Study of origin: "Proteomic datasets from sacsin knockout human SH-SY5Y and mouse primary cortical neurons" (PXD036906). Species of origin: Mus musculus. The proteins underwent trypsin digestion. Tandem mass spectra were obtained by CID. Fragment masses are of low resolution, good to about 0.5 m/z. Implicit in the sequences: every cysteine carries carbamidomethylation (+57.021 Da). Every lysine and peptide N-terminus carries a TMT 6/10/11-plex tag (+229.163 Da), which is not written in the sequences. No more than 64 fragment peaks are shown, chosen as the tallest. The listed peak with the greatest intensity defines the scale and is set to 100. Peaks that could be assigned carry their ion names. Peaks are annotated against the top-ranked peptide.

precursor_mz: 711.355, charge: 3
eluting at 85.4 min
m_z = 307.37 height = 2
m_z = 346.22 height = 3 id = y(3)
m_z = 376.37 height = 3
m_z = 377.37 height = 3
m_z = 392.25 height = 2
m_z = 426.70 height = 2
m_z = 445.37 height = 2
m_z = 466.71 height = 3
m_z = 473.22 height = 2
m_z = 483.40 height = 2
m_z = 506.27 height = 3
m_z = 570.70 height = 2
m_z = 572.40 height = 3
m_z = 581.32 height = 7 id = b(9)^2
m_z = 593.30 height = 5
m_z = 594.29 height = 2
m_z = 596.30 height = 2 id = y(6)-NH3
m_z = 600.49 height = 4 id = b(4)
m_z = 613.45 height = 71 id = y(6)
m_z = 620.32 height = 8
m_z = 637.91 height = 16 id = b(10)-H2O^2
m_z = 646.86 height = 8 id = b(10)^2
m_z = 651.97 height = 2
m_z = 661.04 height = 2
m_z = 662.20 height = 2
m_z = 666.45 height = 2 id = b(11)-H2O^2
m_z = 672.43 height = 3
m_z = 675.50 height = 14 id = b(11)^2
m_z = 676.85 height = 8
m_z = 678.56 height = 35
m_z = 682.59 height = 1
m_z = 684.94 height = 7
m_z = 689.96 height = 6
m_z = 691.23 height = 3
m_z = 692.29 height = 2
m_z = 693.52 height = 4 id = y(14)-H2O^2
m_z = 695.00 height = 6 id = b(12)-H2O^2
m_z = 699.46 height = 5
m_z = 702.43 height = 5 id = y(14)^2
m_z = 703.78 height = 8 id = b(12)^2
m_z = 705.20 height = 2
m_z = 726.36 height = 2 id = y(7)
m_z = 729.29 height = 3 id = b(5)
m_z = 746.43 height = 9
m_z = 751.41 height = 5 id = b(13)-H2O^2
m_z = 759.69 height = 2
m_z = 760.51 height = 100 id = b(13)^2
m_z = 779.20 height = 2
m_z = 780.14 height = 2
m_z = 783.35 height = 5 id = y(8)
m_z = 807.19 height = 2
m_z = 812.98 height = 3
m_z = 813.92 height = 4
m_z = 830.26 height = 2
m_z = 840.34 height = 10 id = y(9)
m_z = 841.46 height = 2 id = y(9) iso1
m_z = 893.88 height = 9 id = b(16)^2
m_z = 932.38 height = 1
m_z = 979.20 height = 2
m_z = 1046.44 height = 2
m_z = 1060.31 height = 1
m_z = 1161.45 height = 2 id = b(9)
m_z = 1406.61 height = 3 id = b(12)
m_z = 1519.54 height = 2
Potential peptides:
1) GEAIETDDTMGGIPAVNGR, probability 0.99
Modified residues: only the fixed ones
Matched intensity: 65%
Bond coverage: 8 of 18
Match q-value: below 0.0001
Protein: Phosphatidylinositol 4-phosphate 5-kinase type-1 gamma (Pip5k1c, O70161)
Precursor neutral mass: 2131.043 Da